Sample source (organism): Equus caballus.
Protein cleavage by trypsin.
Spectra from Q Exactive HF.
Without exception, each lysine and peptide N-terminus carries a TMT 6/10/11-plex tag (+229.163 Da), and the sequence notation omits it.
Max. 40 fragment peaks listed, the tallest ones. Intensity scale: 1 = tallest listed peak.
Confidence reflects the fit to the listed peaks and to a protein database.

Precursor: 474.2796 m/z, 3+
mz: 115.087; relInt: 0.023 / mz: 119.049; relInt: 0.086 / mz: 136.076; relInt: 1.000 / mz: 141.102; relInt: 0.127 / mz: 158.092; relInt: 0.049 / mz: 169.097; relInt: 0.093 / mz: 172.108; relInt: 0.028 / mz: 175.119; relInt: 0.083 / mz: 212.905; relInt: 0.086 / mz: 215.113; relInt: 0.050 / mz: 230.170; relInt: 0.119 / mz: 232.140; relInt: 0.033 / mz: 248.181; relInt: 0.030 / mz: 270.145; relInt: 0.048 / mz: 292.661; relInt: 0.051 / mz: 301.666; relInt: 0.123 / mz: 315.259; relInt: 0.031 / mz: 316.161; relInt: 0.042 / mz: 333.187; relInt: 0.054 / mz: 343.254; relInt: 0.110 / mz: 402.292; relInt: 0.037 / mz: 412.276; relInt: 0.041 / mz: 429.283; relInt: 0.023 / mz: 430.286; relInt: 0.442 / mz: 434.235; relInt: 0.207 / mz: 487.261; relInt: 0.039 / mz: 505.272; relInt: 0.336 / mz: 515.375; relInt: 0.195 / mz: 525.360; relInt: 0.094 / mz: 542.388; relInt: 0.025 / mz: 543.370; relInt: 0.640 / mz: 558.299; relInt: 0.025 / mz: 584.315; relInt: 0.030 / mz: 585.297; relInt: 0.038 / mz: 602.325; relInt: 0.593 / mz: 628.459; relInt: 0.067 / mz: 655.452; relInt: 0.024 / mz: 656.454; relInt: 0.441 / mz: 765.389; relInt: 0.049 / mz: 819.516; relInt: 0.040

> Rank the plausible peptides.
LSILYPATTGR (prob. 0.99)

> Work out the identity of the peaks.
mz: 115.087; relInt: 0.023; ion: ? / mz: 119.049; relInt: 0.086; ion: ? / mz: 136.076; relInt: 1.000; ion: Y immonium / mz: 141.102; relInt: 0.127; ion: int. PA-28 / mz: 158.092; relInt: 0.049; ion: y1-17 / mz: 169.097; relInt: 0.093; ion: int. PA / mz: 172.108; relInt: 0.028; ion: ? / mz: 175.119; relInt: 0.083; ion: y1 / mz: 212.905; relInt: 0.086; ion: ? / mz: 215.113; relInt: 0.050; ion: y2-17 / mz: 230.170; relInt: 0.119; ion: cleaved tag / mz: 232.140; relInt: 0.033; ion: y2 / mz: 248.181; relInt: 0.030; ion: ? / mz: 270.145; relInt: 0.048; ion: int. PAT / mz: 292.661; relInt: 0.051; ion: y6-18^2 / mz: 301.666; relInt: 0.123; ion: y6^2 / mz: 315.259; relInt: 0.031; ion: a1 / mz: 316.161; relInt: 0.042; ion: y3-17 / mz: 333.187; relInt: 0.054; ion: y3 / mz: 343.254; relInt: 0.110; ion: b1 / mz: 402.292; relInt: 0.037; ion: a2 / mz: 412.276; relInt: 0.041; ion: b2-18 / mz: 429.283; relInt: 0.023; ion: ? / mz: 430.286; relInt: 0.442; ion: b2 / mz: 434.235; relInt: 0.207; ion: y4 / mz: 487.261; relInt: 0.039; ion: y5-18 / mz: 505.272; relInt: 0.336; ion: y5 / mz: 515.375; relInt: 0.195; ion: a3 / mz: 525.360; relInt: 0.094; ion: b3-18 / mz: 542.388; relInt: 0.025; ion: ? / mz: 543.370; relInt: 0.640; ion: b3 / mz: 558.299; relInt: 0.025; ion: ? / mz: 584.315; relInt: 0.030; ion: y6-18 / mz: 585.297; relInt: 0.038; ion: y6-17 / mz: 602.325; relInt: 0.593; ion: y6 / mz: 628.459; relInt: 0.067; ion: a4 / mz: 655.452; relInt: 0.024; ion: ? / mz: 656.454; relInt: 0.441; ion: b4 / mz: 765.389; relInt: 0.049; ion: y7 / mz: 819.516; relInt: 0.040; ion: b5

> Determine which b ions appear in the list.
b1, b2, b3, b4 and b5.

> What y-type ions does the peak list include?
y1, y2, y3, y4, y5, y6 and y7.

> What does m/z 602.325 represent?
Ion y6 is the peak at m/z 602.325: the last 6 residues (PATTGR), charge 1+.

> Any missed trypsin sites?
None present.